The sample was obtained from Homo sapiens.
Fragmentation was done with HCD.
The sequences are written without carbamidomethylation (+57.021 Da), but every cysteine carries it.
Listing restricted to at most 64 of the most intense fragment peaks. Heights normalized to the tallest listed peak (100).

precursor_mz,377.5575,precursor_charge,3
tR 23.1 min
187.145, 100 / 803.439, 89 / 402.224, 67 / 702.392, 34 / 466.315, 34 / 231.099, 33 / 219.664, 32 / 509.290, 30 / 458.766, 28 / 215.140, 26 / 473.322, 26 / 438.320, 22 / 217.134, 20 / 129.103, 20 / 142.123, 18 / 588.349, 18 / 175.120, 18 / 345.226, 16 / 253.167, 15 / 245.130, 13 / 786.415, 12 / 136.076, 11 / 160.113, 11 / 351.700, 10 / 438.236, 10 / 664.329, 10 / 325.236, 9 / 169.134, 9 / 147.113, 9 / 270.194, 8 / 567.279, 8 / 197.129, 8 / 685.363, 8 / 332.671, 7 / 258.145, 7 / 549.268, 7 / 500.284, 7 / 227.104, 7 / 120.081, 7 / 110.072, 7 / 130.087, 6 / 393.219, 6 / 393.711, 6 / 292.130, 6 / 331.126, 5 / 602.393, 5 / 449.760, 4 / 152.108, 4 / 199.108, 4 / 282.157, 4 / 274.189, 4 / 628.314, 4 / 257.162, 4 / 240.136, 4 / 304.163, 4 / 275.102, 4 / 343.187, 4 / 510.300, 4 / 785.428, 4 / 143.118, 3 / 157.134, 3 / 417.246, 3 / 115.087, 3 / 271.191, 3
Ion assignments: y(3) (345.226), y(4) (473.322), y(5) (588.349), y(6) (702.392), y(6) 2+ (351.700), y(7) (803.439), y(7) 2+ (402.224), y(8) 2+ (458.766), y(9) 2+ (509.290), b(2) (215.140), b(9) 2+ (500.284), y(2)-H2O (270.194), y(6)-NH3 (685.363), y(6)-NH3 2+ (343.187), y(7)-H2O (785.428), y(7)-NH3 (786.415), y(7)-H2O 2+ (393.219), y(7)-NH3 2+ (393.711), y(8)-H2O 2+ (449.760), b(2)-H2O (197.129), a(2) (187.145), int. TND (331.126)
ID: ITITNDKGRL 99%
PTMs: none
Chemical formula: C48H87N15O16
Monoisotopic mass: 1129.6455 Da
Explained intensity: 55%
Backbone bonds with an ion: 8 of 9